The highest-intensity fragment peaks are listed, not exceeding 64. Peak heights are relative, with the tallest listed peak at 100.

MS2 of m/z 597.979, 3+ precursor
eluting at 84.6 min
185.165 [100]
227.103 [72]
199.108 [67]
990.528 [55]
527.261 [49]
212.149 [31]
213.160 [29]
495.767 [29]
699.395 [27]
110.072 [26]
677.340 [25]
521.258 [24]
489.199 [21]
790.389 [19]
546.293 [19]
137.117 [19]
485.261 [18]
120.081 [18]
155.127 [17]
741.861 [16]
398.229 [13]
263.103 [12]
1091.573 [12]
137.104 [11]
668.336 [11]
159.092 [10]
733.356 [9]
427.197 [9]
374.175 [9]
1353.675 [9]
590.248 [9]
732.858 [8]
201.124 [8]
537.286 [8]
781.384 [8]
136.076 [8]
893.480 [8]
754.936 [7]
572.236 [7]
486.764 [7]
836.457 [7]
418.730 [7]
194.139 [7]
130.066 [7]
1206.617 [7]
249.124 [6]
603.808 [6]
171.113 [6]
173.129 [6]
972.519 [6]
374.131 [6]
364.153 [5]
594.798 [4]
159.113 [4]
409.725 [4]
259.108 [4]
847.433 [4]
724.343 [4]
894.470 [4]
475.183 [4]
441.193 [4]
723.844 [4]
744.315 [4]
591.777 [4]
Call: VLPEFDTPGHTLSWGK[Label:13C(6)15N(2)] (firm)
Modified residues: a heavy SILAC label on K16
Elemental formula: C77[13C]6H122N18[15N]2O24
Explained intensity: 87%
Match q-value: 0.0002
Source protein: Beta-hexosaminidase subunit beta (HEXB, P07686)
Residues: 285-300
Measured neutral mass: 1790.915 Da
Order not fixed by the main ion series: V1-L2, T11-L12
What each peak is: 110.072 is Imm-H, 120.081 is Imm-F, 137.117 is y1-H2O, 155.127 is y1, 159.092 is Imm-W, 171.113 is internal-TP-CO, 173.129 is internal-LS-CO, 185.165 is a2, 194.139 is y2-H2O, 199.108 is internal-TP, 201.124 is internal-LS, 212.149 is y2, 213.160 is b2, 227.103 is internal-PE, 263.103 is internal-FD, 364.153 is internal-FDT, 374.175 is internal-PEF, 398.229 is y3, 409.725 is y7-H2O++, 418.730 is y7++, 485.261 is y4, 486.764 is y9-H2O++, 489.199 is internal-PEFD, 495.767 is y9++, 527.261 is y14+++, 537.286 is y10-H2O++, 546.293 is y10++, 590.248 is internal-PEFDT, 594.798 is y11-H2O++, 603.808 is y11++, 668.336 is y12-H2O++, 677.340 is y12++, 699.395 is y6, 732.858 is y13-H2O++, 733.356 is y13-H2O++ iso1, 741.861 is y13++, 781.384 is y14-H2O++, 790.389 is y14++, 836.457 is y7, 893.480 is y8, 972.519 is y9-H2O, 990.528 is y9, 1091.573 is y10, 1353.675 is y12

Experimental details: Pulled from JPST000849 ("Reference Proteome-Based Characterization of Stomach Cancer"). Species sampled: Homo sapiens. Sample conditions: strain: SNU-16; material: cells; health: stomach cancer; fraction: fraction 6. Proteins were proteolysed with trypsin. Fragmentation was carried out by HCD, with Q Exactive as the instrument.